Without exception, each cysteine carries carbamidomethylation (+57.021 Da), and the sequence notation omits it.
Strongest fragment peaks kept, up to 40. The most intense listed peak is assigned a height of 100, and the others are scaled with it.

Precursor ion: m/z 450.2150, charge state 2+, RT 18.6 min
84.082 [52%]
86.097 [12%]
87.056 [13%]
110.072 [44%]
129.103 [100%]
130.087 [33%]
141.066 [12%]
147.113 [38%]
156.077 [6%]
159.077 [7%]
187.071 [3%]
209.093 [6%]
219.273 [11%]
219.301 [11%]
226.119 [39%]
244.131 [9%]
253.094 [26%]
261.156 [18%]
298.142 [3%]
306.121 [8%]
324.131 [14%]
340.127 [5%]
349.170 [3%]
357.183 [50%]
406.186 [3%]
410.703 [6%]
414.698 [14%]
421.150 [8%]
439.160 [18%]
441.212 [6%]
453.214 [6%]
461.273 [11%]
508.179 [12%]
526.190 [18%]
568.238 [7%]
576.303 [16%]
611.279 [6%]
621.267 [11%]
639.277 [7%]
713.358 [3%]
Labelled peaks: 129.103 y1-H2O, 84.082 immonium K-NH3, 357.183 y6++, 110.072 immonium H, 147.113 y1, 130.087 y1-NH3, 253.094 int DH, 261.156 y2, 526.190 b5, 439.160 b4, 576.303 y5, 324.131 b3, 414.698 y7++, 87.056 immonium N, 86.097 immonium L/I, 508.179 b5-H2O, 461.273 y4, 621.267 b6-H2O, 244.131 y2-NH3, 306.121 b3-H2O, 421.150 b4-H2O, 639.277 b6, 159.077 a2, 441.212 p-H2O++, 611.279 a6, 453.214 int HDSL, 340.127 int HDS, 713.358 y6, 406.186 y7-NH3++, 187.071 b2
Leading candidate: ADHDSLNK
How sure: confident
PTMs: none | Calculated mass: 898.4145 Da | Bond coverage: 7 of 7 | Precursor neutral mass: 898.415 Da

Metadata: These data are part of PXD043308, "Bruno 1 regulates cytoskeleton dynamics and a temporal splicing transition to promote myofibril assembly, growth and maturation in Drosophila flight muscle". Organism: Drosophila melanogaster. Recorded for this sample: material: flight muscle. Digestion was done with trypsin. Mass spectrometer Q Exactive HF, fragmentation HCD.